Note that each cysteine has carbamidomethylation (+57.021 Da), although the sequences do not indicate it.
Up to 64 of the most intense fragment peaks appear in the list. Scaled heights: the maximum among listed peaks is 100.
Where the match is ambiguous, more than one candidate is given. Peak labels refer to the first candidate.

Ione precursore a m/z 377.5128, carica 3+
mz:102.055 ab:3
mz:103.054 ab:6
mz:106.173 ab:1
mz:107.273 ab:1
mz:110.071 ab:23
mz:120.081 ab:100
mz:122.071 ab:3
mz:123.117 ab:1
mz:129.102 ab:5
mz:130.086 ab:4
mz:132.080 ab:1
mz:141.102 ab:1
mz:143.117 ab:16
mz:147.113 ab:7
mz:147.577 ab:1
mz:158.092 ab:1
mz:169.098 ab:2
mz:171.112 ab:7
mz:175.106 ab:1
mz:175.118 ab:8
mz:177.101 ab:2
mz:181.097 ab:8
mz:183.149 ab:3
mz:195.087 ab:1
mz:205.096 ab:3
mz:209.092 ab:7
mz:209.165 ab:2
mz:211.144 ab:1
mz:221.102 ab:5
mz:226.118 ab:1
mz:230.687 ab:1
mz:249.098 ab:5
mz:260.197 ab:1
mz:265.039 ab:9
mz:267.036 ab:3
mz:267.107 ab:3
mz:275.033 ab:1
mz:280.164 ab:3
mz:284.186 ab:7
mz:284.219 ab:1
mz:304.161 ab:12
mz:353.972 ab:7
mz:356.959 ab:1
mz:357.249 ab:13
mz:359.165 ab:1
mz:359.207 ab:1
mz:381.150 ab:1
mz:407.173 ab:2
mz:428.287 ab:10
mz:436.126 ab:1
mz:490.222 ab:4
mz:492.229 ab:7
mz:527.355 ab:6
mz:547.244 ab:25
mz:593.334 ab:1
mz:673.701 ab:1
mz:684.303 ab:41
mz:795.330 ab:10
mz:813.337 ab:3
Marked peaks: 175.118 [y1 +R], 304.161 [y2 +E], 490.222 [y4 +GE], 547.244 [y5 +G], 684.303 [y6 +H], 813.337 [y7 +E], 407.173 [y7²⁺], 492.229 [y9²⁺ +GL], 205.096 [b2 +FG], 158.092 [y1-NH3], 795.330 [y7-H2O], 177.101 [a2], 143.117 [internal GL-CO], 171.112 [internal GL], 195.087 [internal HG], 249.098 [internal EH-H2O], 267.107 [internal EH], 381.150 [internal EHGG], 102.055 [imm. E], 110.071 [imm. H], 120.081 [imm. F]
Peptide: FGLEHGGEER
Confidence: 0.99
Competing matches: none
Chemical formula: C48H71N15O17
Precursor error: +1.2 ppm
Intensity explained: 68%
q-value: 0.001
Stretches of unproven order: G7-E8

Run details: Cleavage enzyme: trypsin. Data were collected on Q Exactive. Peaks come from MaxQuant's processed lists, in which most multiply charged fragments are given as 1+.